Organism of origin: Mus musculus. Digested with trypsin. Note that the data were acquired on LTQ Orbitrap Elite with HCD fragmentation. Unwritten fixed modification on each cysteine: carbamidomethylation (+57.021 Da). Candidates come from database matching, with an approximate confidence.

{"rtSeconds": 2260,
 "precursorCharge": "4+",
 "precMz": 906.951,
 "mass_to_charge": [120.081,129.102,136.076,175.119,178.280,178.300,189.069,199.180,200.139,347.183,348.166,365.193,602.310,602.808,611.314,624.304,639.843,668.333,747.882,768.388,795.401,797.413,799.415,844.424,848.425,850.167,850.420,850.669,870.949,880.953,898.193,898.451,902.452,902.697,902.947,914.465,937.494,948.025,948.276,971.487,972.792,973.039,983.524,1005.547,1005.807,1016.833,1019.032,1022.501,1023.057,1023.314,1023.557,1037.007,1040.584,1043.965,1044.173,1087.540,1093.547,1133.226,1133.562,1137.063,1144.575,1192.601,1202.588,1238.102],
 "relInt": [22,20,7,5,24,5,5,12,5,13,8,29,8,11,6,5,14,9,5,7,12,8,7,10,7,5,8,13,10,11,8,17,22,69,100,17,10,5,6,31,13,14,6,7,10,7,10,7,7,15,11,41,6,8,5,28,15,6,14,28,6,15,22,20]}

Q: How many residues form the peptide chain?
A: 33 residues in total.

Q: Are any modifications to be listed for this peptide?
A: Nope.

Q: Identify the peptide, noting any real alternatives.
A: QVHPDTGISSKAMSIMNSFVTDIFERIASEASR
How sure: 0.99
Not ruled out: nothing close

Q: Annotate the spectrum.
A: y1 (175.119), y11 2+ (639.843), y13 2+ (747.882), y14 2+ (797.413), y15 2+ (870.949), y16 2+ (914.465), y17 2+ (971.487), y18 2+ (1037.007), y19 2+ (1093.547), y20 2+ (1137.063), y21 2+ (1202.588), y22 2+ (1238.102), y28 3+ (1016.833), y30 3+ (1087.540), y31 3+ (1133.226), y31 4+ (850.167), b3 (365.193), b8 (848.425), b12 2+ (611.314), b3-H2O (347.183), b3-NH3 (348.166), b11-NH3 (1133.562), b12-H2O 2+ (602.310), a2 (200.139), parent-H2O 4+ (902.452), parent-NH3 4+ (902.697), imm. F (120.081), b12-H2O 2+ isotope (602.808), y31 4+ isotope (850.420), y31 4+ 2nd isotope (850.669), parent-NH3 4+ isotope (902.947)